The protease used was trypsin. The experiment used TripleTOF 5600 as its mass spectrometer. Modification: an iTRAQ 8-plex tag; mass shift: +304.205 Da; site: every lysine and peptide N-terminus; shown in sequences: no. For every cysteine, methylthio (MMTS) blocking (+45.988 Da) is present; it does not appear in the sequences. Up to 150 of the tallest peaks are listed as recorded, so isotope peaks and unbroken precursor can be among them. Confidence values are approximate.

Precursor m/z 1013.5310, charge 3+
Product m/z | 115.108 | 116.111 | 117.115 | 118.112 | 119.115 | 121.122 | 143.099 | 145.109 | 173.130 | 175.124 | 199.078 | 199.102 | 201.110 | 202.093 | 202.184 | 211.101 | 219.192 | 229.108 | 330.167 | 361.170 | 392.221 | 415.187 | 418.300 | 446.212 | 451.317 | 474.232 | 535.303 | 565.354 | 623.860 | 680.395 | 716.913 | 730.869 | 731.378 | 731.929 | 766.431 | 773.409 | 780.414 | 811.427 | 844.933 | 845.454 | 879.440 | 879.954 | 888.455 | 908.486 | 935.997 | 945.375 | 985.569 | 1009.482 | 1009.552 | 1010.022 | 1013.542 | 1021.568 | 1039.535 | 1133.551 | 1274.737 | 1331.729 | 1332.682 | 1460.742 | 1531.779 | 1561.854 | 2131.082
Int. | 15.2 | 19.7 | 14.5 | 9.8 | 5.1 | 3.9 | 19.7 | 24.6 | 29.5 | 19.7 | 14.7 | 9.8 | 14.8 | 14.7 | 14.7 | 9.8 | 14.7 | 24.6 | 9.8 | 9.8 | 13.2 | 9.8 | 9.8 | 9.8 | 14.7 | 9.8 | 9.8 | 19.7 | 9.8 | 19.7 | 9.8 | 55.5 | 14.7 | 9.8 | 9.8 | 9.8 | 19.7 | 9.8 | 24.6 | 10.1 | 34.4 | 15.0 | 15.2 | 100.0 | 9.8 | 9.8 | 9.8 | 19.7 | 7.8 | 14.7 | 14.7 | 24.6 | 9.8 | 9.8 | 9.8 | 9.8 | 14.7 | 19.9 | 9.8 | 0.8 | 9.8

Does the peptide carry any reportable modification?
No modification to report.

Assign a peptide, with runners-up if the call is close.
{"IREYFGGFGEVESIELPMDNK": "high, 99%"}

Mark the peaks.
451.317 (y1), 565.354 (y2), 680.395 (y3), 811.427 (y4), 908.486 (y5), 1021.568 (y6), 418.300 (b1), 1331.729 (b9), 1460.742 (b10), 730.869 (b10++), 780.414 (b11++), 844.933 (b12++), 888.455 (b13++), 2131.082 (b16), 845.454 (y12-H2O++), 879.440 (b13-H2O++), 879.954 (b13-NH3++), 935.997 (b14-H2O++), 330.167 (ESI internal), 115.108 (reporter ion), 116.111 (reporter ion), 117.115 (reporter ion), 118.112 (reporter ion), 119.115 (reporter ion), 121.122 (reporter ion), 731.378 (b10++ M+1)